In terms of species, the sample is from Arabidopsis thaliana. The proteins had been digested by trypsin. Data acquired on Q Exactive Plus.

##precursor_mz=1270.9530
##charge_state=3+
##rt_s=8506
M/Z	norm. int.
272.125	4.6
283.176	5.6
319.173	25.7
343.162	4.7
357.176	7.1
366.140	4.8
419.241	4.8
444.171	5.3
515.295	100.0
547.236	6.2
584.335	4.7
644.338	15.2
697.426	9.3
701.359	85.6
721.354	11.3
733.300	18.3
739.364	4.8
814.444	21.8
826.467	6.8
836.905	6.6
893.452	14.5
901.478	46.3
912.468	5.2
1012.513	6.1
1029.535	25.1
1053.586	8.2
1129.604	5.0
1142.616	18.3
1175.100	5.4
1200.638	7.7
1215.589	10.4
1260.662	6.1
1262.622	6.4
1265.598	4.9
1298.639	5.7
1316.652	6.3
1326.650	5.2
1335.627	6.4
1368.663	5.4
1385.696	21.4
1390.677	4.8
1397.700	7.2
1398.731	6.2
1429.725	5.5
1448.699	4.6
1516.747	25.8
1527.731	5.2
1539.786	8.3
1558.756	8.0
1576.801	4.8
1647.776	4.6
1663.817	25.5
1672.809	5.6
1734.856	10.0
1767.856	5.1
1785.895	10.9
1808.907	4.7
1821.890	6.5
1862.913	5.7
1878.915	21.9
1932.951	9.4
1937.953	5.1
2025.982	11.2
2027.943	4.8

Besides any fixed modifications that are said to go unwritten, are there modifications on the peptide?
The answer is no.

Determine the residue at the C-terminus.
That is arginine (R).

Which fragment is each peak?
319.173 y_3 | 515.295 y_5 | 644.338 y_6 | 701.359 y_7 | 814.444 y_8 | 901.478 y_9 | 1029.535 y_10 | 1142.616 y_11 | 1385.696 y_13 | 1516.747 y_14 | 1663.817 y_15 | 1734.856 y_16 | 1821.890 y_17 | 1878.915 y_18 | 2025.982 y_19 | 1298.639 y_24²⁺ | 1539.786 y_29²⁺ | 547.236 b_6 | 733.300 b_8 | 1215.589 b_13 | 1316.652 b_14 | 1429.725 b_15 | 1558.756 b_16 | 1672.809 b_17 | 836.905 b_17²⁺ | 1785.895 b_18 | 893.452 b_18²⁺ | 1932.951 b_19 | 1012.513 y_10-NH3 | 1368.663 y_13-NH3 | 272.125 b_3-H2O | 343.162 b_4-H2O | 283.176 internal PGK | 357.176 internal LEN

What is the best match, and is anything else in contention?
STTAGEADPGKSLTLENLFGSAFMNELQSIGEPVSGR (prob. 0.99)

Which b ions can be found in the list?
b6, b8, b13, b14, b15, b16, b17, b18 and b19.

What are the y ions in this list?
y3, y5, y6, y7, y8, y9, y10, y11, y13, y14, y15, y16, y17, y18, y19, y24 and y29.

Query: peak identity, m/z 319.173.
The ion observed at m/z 319.173 is y_3. It represents the last 3 residues (SGR), charge 1+.